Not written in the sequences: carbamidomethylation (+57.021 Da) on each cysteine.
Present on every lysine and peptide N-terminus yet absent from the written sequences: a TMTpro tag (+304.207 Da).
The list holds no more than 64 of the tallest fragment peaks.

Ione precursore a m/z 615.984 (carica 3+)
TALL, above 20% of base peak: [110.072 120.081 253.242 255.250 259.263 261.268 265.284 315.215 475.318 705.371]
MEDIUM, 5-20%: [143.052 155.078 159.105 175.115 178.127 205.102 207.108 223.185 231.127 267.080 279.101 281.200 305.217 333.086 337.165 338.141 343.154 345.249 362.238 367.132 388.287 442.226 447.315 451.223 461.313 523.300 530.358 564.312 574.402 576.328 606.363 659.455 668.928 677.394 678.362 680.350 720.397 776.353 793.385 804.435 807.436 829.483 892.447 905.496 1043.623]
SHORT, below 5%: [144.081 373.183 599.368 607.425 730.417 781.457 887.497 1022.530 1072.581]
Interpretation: GIMNSFVNDIFER (0.99)
Mods: only the fixed ones | Formula: C76[13C]7H129N19[15N]2O24S | Theoretical neutral mass: 1844.9416 Da | Matched intensity: 23% | Cleavages seen: 9 of 12 | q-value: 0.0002
What each peak is: F immonium at 120.081; b2 at 475.318; y4 at 564.312; y6 at 793.385; y7 at 892.447; b3 at 606.363; b5 at 807.436; y3 at 451.223; b1 at 362.238; b4 at 720.397; y6-NH3 at 776.353; internal VNDI at 442.226

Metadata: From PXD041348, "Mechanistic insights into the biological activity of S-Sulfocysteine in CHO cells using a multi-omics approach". The sample material stems from Cricetulus griseus. Recorded for this sample: run type: fraction series; strain: CHO-K1 GS; material: cells; extract: tryptic peptides, high pH reversed-phase fraction; fraction: fraction 3. Cleavage enzyme: trypsin. The instrument was timsTOF Pro.